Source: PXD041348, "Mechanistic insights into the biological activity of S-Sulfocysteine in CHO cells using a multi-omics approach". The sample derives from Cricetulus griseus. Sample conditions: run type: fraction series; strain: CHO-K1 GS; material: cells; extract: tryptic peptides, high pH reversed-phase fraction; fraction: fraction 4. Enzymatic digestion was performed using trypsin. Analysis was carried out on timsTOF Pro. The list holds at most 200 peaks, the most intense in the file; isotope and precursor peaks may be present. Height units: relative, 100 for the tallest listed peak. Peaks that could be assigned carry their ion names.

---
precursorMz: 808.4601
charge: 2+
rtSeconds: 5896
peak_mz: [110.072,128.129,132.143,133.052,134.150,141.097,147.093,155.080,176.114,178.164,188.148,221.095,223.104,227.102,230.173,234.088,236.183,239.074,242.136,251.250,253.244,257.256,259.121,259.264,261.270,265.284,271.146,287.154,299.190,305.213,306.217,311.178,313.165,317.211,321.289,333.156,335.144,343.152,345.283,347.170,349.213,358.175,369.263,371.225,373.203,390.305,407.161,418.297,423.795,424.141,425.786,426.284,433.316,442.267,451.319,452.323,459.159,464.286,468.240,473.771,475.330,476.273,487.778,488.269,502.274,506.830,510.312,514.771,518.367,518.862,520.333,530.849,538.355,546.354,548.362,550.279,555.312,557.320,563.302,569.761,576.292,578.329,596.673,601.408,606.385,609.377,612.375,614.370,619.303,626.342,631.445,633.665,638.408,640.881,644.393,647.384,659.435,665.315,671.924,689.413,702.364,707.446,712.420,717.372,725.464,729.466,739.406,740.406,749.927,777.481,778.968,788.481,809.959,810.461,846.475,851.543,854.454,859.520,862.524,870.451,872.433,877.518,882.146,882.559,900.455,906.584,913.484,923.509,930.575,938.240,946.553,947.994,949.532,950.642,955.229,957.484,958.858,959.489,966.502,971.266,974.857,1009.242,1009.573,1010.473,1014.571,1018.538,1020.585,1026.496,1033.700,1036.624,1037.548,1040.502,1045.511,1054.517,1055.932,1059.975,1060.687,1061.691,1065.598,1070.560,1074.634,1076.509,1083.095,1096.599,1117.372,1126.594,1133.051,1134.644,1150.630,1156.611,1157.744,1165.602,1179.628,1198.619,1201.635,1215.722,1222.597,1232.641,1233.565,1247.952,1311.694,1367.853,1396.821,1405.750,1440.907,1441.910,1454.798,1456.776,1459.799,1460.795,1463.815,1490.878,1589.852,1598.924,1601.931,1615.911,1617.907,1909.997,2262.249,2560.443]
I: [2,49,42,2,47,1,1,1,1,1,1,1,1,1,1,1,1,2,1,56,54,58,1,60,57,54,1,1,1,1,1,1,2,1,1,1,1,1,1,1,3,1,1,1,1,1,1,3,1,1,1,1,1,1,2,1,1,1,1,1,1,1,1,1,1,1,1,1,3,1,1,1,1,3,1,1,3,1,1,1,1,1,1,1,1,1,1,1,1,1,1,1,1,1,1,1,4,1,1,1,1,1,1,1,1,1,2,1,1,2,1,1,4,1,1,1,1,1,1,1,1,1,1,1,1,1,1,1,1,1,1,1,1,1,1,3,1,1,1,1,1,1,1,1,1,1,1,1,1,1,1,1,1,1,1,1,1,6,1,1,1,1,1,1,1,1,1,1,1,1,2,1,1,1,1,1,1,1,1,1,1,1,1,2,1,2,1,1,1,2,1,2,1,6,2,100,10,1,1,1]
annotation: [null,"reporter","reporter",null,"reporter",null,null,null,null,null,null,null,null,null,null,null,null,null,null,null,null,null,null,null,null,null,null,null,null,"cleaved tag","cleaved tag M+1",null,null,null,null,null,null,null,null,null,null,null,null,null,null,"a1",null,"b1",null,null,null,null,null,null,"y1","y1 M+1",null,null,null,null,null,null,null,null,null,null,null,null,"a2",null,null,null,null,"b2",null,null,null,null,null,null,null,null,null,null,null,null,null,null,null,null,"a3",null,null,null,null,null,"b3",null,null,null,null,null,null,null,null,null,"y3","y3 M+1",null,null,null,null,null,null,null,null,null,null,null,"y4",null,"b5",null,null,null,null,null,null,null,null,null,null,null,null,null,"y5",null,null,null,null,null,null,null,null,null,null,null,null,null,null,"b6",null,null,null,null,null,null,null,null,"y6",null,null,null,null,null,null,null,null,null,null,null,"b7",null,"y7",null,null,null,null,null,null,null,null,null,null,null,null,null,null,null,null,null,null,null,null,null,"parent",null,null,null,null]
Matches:
#1 [TMTpro]-LQISMC[Carbamidomethyl]QK[TMTpro]	strong, 90%
Modified residues: a TMTpro tag on the N-terminus, carbamidomethylation on C6 and a TMTpro tag on K8
Molecular formula: C57[13C]14H124N14[15N]4O19S2
Calculated monoisotopic mass: 1614.9083 Da
Precursor mass error: -1.6 ppm
Backbone bonds with an ion: 7 of 7
Measured neutral mass: 1614.906 Da
Residues the ladder does not order: none